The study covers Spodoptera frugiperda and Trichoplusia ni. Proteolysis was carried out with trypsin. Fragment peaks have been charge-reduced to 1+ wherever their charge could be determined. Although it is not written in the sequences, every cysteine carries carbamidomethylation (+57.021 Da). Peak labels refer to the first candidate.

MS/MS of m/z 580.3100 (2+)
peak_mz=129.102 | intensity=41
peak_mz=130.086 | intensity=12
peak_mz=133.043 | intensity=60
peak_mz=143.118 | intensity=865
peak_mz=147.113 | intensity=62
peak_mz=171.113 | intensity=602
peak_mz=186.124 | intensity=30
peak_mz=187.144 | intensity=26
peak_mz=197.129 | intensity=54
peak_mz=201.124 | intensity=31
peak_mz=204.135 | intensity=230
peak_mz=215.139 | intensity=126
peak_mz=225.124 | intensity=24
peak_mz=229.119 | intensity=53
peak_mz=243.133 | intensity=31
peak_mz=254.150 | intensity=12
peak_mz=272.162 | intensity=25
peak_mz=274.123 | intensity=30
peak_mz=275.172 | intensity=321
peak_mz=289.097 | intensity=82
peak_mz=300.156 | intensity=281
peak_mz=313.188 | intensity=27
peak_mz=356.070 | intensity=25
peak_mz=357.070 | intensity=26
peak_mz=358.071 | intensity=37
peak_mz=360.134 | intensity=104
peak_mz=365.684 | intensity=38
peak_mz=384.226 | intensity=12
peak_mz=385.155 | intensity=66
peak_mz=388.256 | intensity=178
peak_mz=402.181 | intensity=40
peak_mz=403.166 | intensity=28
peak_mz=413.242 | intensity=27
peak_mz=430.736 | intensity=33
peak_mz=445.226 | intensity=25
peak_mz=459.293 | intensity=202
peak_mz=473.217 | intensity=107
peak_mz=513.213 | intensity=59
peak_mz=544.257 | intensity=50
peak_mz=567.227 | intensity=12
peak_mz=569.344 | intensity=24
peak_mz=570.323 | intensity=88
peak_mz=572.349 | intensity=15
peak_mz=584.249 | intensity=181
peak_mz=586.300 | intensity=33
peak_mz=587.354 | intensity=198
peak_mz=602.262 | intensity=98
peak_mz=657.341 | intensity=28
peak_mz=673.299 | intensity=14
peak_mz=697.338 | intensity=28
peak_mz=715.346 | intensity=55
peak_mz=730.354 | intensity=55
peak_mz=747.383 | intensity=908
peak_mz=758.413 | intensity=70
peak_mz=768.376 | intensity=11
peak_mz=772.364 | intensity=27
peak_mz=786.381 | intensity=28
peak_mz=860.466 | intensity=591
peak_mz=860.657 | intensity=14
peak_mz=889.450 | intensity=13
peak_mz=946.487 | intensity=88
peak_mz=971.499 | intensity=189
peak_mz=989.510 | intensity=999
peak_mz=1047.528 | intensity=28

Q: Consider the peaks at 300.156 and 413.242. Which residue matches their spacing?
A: A gap of 113.086 fits leucine or isoleucine (L/I), residue mass 113.084.

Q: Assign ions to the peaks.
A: y1 +K = 147.113 | y2 +G = 204.135 | y3 +A = 275.172 | y4 +L = 388.256 | y5 +A = 459.293 | y6 +Q = 587.354 | y7 +C = 747.383 | y8 +L = 860.466 | y8^2 = 430.736 | y9 +E = 989.510 | b2 +AV = 171.113 | b3 +E = 300.156 | b4 +L = 413.242 | b7 +CQA = 772.364 | y1-H2O = 129.102 | y1-NH3 = 130.086 | y2-H2O = 186.124 | y6-NH3 = 570.323 | y7-NH3 = 730.354 | y7-NH3^2 = 365.684 | y9-H2O = 971.499 | a2 = 143.118 | a3 = 272.162 | internal VE-CO = 201.124 | internal EL-CO = 215.139 | internal EL-H2O = 225.124 | internal VE = 229.119 | internal EL = 243.133 | internal LC = 274.123 | internal CQ = 289.097 | internal QAL = 313.188 | internal CQA = 360.134 | internal QALA = 384.226 | internal ELC-H2O = 385.155 | internal LCQ = 402.181 | internal ELC = 403.166 | internal LCQA = 473.217 | immonium C(cam) = 133.043

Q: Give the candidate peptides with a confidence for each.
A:
1) AVELCQALAGK (0.99)

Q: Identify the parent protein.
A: Protein farnesyltransferase/geranylgeranyltransferase type-1 subunit alpha (LOC113498340, A0A7E5W1G5, Trichoplusia ni), residues 287 to 297.

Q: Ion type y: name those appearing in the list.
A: y1, y2, y3, y4, y5, y6, y7, y8 and y9.